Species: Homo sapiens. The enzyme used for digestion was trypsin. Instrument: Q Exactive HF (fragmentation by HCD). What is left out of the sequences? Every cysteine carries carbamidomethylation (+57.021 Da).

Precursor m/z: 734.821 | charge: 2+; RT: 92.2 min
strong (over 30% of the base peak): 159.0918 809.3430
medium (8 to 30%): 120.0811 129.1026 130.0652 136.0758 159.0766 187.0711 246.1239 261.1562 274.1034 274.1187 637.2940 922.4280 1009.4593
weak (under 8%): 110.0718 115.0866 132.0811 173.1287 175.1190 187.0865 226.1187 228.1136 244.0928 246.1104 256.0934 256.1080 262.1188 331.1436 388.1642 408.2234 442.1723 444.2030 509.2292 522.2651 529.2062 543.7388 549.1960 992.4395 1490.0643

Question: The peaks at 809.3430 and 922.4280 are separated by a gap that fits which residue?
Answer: The spacing of 113.0850 matches leucine or isoleucine (L/I), whose residue mass is 113.0841.

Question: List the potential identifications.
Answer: DASWSIGDDNFNK (99%)

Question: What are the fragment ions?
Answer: 159.09: imm(W) | 809.34: y7 | 1009.46: y9 | 187.07: b2 | 246.12: internal-SW-CO | 159.08: a2 | 120.08: imm(F) | 129.10: y1-H2O | 922.43: y8 | 274.12: internal-SW | 261.16: y2 | 274.10: b3 | 637.29: y5 | 408.22: y3 | 442.17: b4-H2O | 522.27: y4 | 529.21: b5-H2O | 256.11: internal-SW-H2O | 246.11: a3 | 256.09: b3-H2O | 262.12: internal-NF | 992.44: y9-NH3